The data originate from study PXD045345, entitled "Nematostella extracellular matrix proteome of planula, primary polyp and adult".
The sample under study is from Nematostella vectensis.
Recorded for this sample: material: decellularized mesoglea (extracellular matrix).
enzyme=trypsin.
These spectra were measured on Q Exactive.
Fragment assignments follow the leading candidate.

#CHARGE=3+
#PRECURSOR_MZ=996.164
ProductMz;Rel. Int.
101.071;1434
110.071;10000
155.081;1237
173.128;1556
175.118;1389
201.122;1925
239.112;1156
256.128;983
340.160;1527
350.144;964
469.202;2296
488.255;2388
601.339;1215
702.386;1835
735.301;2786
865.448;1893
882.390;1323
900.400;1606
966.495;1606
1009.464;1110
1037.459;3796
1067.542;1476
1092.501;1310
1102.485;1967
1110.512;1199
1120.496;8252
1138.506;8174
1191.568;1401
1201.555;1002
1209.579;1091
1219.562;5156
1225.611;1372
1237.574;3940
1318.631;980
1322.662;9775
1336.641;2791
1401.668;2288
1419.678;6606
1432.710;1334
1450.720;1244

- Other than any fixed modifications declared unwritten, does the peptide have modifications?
  Yep: acetylation on the N-terminus.

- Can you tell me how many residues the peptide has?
  Residue count: 27.

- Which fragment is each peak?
  101.07	imm Q
110.07	imm H
155.08	PG internal
173.13	TV-CO internal
175.12	y1
201.12	TV internal
239.11	HT internal
256.13	PGT internal
340.16	a3
350.14	b3-H2O
469.20	b4
488.26	y4
601.34	y5
702.39	y6
865.45	y7
882.39	b8-H2O
900.40	b8
966.50	y8
1009.46	a9
1037.46	b9
1067.54	y9
1110.51	a10
1120.50	b10-H2O
1138.51	b10
1209.58	a11
1219.56	b11-H2O
1225.61	y11
1237.57	b11
1318.63	b12-H2O
1322.66	y12
1336.64	b12
1419.68	b13-H2O
1432.71	y13-H2O
1450.72	y13

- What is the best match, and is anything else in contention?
  #1 [+42.0106]-TSHTTTTQHTVVTVQPGTTTYTIGQQR - very high, 99%